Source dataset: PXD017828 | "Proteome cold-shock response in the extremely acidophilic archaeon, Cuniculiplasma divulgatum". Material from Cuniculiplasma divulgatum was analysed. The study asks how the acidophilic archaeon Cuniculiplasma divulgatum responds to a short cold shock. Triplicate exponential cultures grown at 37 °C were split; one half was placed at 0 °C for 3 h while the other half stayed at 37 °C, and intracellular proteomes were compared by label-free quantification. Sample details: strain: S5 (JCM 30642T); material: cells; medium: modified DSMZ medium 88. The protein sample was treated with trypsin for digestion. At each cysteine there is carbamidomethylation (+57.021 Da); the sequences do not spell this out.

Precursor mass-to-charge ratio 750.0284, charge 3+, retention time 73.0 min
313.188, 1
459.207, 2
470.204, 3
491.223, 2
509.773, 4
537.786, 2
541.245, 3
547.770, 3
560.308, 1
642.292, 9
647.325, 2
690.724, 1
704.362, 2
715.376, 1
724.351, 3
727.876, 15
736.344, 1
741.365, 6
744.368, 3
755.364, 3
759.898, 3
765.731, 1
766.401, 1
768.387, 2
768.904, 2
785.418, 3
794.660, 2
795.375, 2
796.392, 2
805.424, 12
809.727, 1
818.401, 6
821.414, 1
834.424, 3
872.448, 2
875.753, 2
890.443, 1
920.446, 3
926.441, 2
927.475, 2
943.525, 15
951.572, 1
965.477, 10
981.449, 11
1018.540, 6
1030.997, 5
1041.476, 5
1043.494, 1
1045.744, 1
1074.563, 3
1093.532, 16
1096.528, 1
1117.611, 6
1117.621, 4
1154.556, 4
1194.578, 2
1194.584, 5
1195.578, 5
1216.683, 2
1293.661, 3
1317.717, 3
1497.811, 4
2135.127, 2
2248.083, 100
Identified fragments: 470.204 -> y3 +CYK, 541.245 -> y4 +A, 642.292 -> y5 +T, 741.365 -> y6 +V, 926.441 -> y8 +NA, 1041.476 -> y9 +D, 1154.556 -> y10 +L, 724.351 -> b6, 795.375 -> b7 +A, 981.449 -> b9 +AD, 491.223 -> b9++, 547.770 -> b10++ +I, 818.401 -> y15-H2O++, 2248.083 -> precursor
Peptide matches:
1. HIGWTEAADILDNAVTACYK, probability 99%
Modified residues: only the fixed ones
Molecular formula: C99H150N26O32S
Error: +0.2 ppm
Explained intensity: 47%
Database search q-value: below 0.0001